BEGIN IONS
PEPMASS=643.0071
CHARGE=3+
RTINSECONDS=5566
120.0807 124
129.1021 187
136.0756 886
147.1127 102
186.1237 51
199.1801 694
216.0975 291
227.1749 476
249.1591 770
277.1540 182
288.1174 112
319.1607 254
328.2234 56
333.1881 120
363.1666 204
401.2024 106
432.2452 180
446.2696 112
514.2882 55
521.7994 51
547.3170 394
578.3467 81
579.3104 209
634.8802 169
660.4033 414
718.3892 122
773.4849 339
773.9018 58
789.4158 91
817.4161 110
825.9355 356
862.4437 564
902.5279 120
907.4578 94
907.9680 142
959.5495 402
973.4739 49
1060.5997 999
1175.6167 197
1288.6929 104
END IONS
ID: LYSQFLGKQPWFLGDK, probability 0.99
Chemical formula: C94H135N21O23; Monoisotopic mass: 1926.0040 Da; Bond coverage: 10 of 15; From protein: Glutathione S-transferase Mu 2 (GSTM2, P28161); Residues: 137-152; Species: Homo sapiens; Measured neutral mass: 1925.999 Da; Order not fixed by the main ion series: S3-Q4, G7-Q9, P10-W11, G14-D15
Fragment matches: 120.0807 = imm F | 129.1021 = y1-H2O | 136.0756 = imm Y | 147.1127 = y1 | 186.1237 = int. GK | 216.0975 = int. SQ | 249.1591 = a2 | 277.1540 = b2 | 319.1607 = y3 | 363.1666 = int. SQF | 432.2452 = y4 | 579.3104 = y5 | 718.3892 = y12 2+ | 773.9018 = y13-NH3 2+ | 817.4161 = y14-NH3 2+ | 825.9355 = y14 2+ | 862.4437 = y7 | 907.4578 = y15 2+ | 973.4739 = y8-NH3 | 1175.6167 = y10 | 1288.6929 = y11

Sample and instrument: The sample originates from Homo sapiens. The digesting enzyme was trypsin. Method used for fragmentation: HCD.